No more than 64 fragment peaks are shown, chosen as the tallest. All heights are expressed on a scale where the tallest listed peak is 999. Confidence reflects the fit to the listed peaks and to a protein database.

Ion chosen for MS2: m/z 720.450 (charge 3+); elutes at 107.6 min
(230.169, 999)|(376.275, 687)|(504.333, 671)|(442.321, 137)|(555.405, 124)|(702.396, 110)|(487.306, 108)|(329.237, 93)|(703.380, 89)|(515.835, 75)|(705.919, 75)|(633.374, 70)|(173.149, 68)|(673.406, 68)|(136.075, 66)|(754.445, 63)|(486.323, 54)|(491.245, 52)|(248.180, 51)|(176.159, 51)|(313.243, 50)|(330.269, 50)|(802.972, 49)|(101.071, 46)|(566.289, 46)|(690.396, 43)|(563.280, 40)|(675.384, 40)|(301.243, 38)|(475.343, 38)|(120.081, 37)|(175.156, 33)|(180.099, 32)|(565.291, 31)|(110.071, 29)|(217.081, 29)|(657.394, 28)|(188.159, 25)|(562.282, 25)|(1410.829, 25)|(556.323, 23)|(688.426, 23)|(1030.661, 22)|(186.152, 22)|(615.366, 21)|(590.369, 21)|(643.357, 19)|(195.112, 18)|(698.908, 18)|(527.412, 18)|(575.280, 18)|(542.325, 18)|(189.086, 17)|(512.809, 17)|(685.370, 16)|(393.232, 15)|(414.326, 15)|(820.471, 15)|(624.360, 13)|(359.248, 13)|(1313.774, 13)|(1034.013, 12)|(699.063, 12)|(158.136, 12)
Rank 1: (tmt)-VLLPPPPADK(tmt)PAEK(tmt)
ID confidence: 99%
Other possibilities: nothing close
PTMs: a TMT 6/10/11-plex tag on the N-terminus, a TMT 6/10/11-plex tag on K10 and a TMT 6/10/11-plex tag on K14; Elemental formula: C93[13C]12H174N19[15N]3O25; Intensity explained: 55%; Cleavages seen: 9 of 13; Protein: PDZ domain-containing protein 8 (Pdzd8, B9EJ80); Location: 614-627; Neutral mass: 2158.328 Da
Peak assignments: 376.275 is y1, 673.406 is y4, 1030.661 is y5, 515.835 is y5^2, 1313.774 is y8, 657.394 is y8^2, 1410.829 is y9, 705.919 is y9^2, 754.445 is y10^2, 802.972 is y11^2, 329.237 is b1, 442.321 is b2, 555.405 is b3, 359.248 is y1-17, 487.306 is y2-18, 301.243 is a1, 414.326 is a2, 527.412 is a3, 575.280 is internal-PPPPAD, 230.169 is tag ion

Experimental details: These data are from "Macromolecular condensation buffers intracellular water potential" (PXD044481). Derived from Mus musculus. Sample details: material: primary lung fibroblasts; tmt channels: control, hypoosmotic, hyperosmotic, low temperature, high temperature (duplicates) mixed in one run. The enzyme used for digestion was trypsin. Instrument: Q Exactive; fragmentation: HCD.